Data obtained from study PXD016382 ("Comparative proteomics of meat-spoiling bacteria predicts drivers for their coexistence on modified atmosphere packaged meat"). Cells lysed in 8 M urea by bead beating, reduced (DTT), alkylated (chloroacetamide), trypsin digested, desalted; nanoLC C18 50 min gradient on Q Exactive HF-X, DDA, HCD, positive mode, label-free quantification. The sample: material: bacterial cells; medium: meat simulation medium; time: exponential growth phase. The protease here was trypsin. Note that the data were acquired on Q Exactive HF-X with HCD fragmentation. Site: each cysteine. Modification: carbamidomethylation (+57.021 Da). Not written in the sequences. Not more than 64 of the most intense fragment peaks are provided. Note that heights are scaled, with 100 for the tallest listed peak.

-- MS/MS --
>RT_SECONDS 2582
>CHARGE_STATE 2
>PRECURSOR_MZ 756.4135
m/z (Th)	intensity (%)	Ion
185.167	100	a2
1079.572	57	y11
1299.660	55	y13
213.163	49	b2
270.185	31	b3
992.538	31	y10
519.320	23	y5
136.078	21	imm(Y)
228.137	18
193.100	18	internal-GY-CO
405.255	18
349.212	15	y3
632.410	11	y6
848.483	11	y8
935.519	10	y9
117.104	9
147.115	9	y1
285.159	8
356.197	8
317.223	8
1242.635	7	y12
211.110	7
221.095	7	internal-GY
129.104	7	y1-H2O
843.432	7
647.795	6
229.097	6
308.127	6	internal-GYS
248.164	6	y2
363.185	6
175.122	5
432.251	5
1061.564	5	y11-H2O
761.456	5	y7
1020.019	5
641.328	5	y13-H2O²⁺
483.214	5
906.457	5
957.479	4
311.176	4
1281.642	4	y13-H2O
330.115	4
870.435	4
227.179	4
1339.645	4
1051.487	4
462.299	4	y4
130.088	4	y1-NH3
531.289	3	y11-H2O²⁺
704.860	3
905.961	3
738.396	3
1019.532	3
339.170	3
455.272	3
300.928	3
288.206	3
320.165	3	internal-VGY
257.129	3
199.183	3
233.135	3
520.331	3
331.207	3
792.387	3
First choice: LVGYSGSSEIGLTTK
Assignment confidence: high, 99%
Chemical formula: C66H110N16O24
Precursor mass error: +16.2 ppm
Share of listed intensity explained: 72%
Backbone bonds with an ion: 13 of 14
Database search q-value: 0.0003
Protein's organism: Carnobacterium divergens
Order not shown by the fragments: L1-V2